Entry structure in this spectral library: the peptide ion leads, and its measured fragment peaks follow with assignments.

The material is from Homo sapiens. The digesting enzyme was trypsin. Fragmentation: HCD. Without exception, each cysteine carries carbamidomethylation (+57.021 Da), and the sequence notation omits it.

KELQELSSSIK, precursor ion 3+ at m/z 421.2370
<pre>
    101.07 11 (imm(Q))
    102.06 31 (imm(E))
    110.07 10
    120.08 24
    129.10 53 (y1-H2O)
    130.09 22 (y1-NH3)
    136.08 26
    147.11 44 (y1)
    173.13 20
    175.12 17
    195.11 12
    197.13 12
    212.14 8
    213.12 8
    215.14 7
    221.77 8
    240.13 18 (b2-H2O)
    241.08 14
    242.15 9 (internal LQ)
    244.09 27 (internal SSS-H2O)
    258.14 9 (b2)
    260.20 16 (y2)
    262.10 12 (internal SSS)
    347.23 18 (y3)
    351.17 10
    353.22 10 (b3-H2O)
    357.18 10
    369.18 9
    371.23 21 (b3)
    388.25 19
    434.26 26 (y4)
    464.25 10
    482.26 15 (b4-NH3)
    499.29 12 (b4)
    521.29 100 (y5)
    593.29 7
    610.32 7 (b5-H2O)
    611.30 20 (b5-NH3)
    628.33 30 (b5)
    634.37 19 (y6)
</pre>
Reliability: confident